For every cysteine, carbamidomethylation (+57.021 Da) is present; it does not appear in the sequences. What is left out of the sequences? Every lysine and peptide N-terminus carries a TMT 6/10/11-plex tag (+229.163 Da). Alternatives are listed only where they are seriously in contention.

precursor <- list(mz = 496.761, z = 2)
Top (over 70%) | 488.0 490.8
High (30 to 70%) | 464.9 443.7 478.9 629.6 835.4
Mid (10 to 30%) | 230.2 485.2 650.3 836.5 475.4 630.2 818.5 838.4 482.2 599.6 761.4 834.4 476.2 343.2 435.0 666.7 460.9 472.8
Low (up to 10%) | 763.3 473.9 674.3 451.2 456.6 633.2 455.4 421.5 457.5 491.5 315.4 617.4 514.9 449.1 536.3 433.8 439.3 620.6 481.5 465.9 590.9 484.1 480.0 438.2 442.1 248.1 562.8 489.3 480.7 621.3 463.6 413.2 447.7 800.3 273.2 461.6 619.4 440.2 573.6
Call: INCGSGR
Posterior probability: 99%
Share of listed intensity explained: 23%; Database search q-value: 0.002; Protein: RNA-binding protein 12B (RBM12B, Q8IXT5); Residues: 917-923; Protein's organism: Homo sapiens; Precursor neutral mass: 991.507 Da; Residues whose order the peaks leave open: none
Peak identities: 315.4 a1, 343.2 b1, 439.3 b2-H2O, 488.0 p-H2O^2, 536.3 y5, 617.4 b3, 633.2 y6-NH3, 650.3 y6, 674.3 b4, 761.4 b5, 800.3 b6-H2O, 818.5 b6

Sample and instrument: The biological source of the sample is Homo sapiens. Experimental condition: fraction: 17. The protease used was trypsin. Acquisition: CID on Orbitrap Fusion Lumos. The fragment scans are low resolution (about ±0.5 m/z).